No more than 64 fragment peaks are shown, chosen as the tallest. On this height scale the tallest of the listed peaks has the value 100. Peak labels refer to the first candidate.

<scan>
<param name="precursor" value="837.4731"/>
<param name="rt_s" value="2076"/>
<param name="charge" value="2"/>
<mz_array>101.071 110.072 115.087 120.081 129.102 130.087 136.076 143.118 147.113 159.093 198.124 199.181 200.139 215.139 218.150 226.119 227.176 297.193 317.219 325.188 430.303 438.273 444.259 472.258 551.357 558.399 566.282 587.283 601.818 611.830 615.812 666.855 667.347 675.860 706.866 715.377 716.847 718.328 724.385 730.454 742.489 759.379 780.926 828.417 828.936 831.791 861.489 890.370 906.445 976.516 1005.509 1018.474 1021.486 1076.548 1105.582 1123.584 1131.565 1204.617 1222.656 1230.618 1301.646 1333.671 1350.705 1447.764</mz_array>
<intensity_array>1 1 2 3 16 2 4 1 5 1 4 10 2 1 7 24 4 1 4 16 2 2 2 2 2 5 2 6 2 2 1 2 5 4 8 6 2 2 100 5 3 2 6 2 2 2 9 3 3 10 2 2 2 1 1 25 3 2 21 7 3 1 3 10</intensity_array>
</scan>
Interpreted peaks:
101.071  immonium Q
120.081  immonium F
129.102  y1-H2O
130.087  y1-NH3
147.113  y1
198.124  PQ-CO internal
199.181  a2
200.139  y2-H2O
218.150  y2
226.119  PQ internal
227.176  b2
317.219  y3
325.188  PQV internal
430.303  y4
438.273  LPQV internal
472.258  PQVF internal
551.357  b5
558.399  y5
587.283  PQVFD internal
611.830  y11++
666.855  y12-H2O++
667.347  y12-NH3++
675.860  y12++
715.377  y13-H2O++
718.328  PQVFDM internal
724.385  y13++
730.454  y7
780.926  y14++
861.489  y8
976.516  y9
1105.582  y10-H2O
1123.584  y10
1222.656  y11
1350.705  y12
1447.764  y13
Candidate: LLPQVFDMGDKLVAK
Assignment confidence: 0.99
Modified residues: none; Theoretical neutral mass: 1672.9222 Da; Error: +5.6 ppm; Explained intensity: 82%; Cleavages seen: 13 of 14; Precursor neutral mass: 1672.932 Da; Peptide ends: one end was not made by the enzyme; Residues whose order the peaks leave open: G9-D10

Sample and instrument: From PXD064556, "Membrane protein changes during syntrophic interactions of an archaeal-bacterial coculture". The study's record names Nitratidesulfovibrio vulgaris str. Hildenborough and Methanococcus maripaludis S2. Experimental condition: treatment: monoculture; material: whole cells; medium: CCMA medium, anaerobic, 37 °C; time: stationary phase. Peptides were produced with trypsin as the protease. Fragmentation was carried out by HCD, with Orbitrap Exploris 480 as the instrument.